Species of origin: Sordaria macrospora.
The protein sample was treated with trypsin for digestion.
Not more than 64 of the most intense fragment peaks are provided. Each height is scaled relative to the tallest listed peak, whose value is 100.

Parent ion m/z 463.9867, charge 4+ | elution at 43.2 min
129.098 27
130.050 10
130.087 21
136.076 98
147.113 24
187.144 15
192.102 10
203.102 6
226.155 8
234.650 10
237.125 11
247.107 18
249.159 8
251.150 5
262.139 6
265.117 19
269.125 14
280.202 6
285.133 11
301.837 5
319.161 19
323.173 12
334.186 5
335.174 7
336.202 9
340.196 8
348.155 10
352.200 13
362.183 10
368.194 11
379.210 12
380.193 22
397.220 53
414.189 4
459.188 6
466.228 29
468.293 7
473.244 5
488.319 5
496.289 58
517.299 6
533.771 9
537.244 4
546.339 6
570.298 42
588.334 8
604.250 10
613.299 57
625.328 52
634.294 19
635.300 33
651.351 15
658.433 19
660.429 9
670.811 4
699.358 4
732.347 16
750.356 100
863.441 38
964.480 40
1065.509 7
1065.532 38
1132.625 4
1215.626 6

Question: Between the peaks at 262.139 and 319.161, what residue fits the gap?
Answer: The spacing comes out at 57.022. That corresponds to glycine (G), residue mass 57.021.

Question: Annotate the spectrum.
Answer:
| m/z | ion |
|---|---|
| 147.113 | y1 |
| 262.139 | y2 |
| 319.161 | y3 |
| 466.228 | y4 |
| 613.299 | y5 |
| 750.356 | y6 |
| 863.441 | y7 |
| 964.480 | y8 |
| 1065.532 | y9 |
| 226.155 | b2 |
| 340.196 | b3 |
| 397.220 | b4 |
| 496.289 | b5 |
| 625.328 | b6 |
| 130.087 | y1-NH3 |
| 732.347 | y6-H2O |
| 670.811 | y11-NH3^2 |
| 323.173 | b3-NH3 |
| 379.210 | b4-H2O |
| 380.193 | b4-NH3 |
| 468.293 | a5 |
| 203.102 | int. TT |
| 237.125 | int. YT-CO |
| 247.107 | int. YT-H2O |
| 251.150 | int. IH |
| 265.117 | int. YT |
| 269.125 | int. PNG |
| 285.133 | int. HF |
| 334.186 | int. TIH-H2O |
| 352.200 | int. TIH |
| 368.194 | int. PNGV |
| 136.076 | Y immonium |

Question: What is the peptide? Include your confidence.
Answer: {"KPNGVEYTTIHFFGDK": "firm"}
Further peaks fit a co-eluting peptide: VHVPLEQALADAK, charge 3, m/z 464.26; its peaks: b3 336.202, y5 517.299, b5 546.339, y6 588.334